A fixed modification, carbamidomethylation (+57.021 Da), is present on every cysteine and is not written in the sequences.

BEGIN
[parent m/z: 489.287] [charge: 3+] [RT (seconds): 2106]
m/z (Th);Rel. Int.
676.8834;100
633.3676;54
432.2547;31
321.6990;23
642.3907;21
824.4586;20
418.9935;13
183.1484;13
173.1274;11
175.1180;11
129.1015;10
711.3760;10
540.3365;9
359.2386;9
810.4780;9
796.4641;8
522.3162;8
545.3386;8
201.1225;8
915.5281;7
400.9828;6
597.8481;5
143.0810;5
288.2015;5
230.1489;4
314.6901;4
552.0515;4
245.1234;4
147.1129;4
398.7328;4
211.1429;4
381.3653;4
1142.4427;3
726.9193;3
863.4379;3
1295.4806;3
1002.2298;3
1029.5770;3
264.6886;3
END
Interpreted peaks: a2 173.1274 | y1 175.1180 | internal-IP-CO 183.1484 | b2 201.1225 | internal-IP 211.1429 | y2-NH3 245.1234 | y6++ 321.6990 | y4 432.2547 | y10++ 540.3365 | y5 545.3386 | y11++ 597.8481 | y12++ 633.3676 | y6 642.3907 | y13++ 676.8834 | a8 796.4641 | y8 810.4780 | b8 824.4586
Best hit: ISADRIPAPIGLSR (confidence 0.99)
Mods: none | Matched intensity: 74% | Species: Mycolicibacterium smegmatis | Observed mass: 1464.839 Da | Order not shown by the fragments: R5-I6, P7-A8, G11-S13

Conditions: The origin of the sample is Mycolicibacterium smegmatis. Proteolysis: trypsin. Spectra were acquired by HCD fragmentation; the instrument was Orbitrap Fusion Lumos.